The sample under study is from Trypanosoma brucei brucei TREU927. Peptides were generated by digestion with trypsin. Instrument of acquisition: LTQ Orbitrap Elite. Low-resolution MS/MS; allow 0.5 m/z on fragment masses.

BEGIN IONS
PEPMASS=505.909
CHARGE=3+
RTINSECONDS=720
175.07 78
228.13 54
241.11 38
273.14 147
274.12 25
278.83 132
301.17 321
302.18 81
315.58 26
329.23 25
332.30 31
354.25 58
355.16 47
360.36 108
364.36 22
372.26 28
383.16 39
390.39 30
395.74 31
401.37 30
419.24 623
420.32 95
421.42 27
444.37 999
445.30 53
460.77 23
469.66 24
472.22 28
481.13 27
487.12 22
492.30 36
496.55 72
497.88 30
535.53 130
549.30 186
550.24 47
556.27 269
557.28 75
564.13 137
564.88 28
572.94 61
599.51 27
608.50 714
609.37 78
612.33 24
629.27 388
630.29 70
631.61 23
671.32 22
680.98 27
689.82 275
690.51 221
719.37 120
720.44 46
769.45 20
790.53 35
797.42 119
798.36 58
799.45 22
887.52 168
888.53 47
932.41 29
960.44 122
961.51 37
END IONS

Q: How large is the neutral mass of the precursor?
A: 1514.705 Da. Working: subtract the proton mass 1.00728 from the m/z, then multiply by 3.

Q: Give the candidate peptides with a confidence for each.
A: HYAQEPAYHPFR (confidence 0.99)

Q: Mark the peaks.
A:
y1: 175.07
a2: 273.14
y4^2: 278.83
b2: 301.17
y5^2: 360.36
b3: 372.26
y6^2: 395.74
y3: 419.24
y3+i: 420.32
y7^2: 444.37
b9^2: 549.30
y4: 556.27
y4+i: 557.28
y9^2: 572.94
y10^2: 608.50
b5: 629.27
b5+i: 630.29
b11^2: 671.32
y11^2: 689.82
y5: 719.37
y5+i: 720.44
y6: 790.53
b7: 797.42
b7+i: 798.36
y7: 887.52
y7+i: 888.53
b8: 960.44
b8+i: 961.51

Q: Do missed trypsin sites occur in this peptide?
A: There are none.

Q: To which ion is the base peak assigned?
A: At m/z 444.37 the ion is y7^2, which denotes the last 7 residues (PAYHPFR), charge 2+.

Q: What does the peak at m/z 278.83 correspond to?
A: The identity of the m/z 278.83 peak is y4^2: the last 4 residues (HPFR), charge 2+.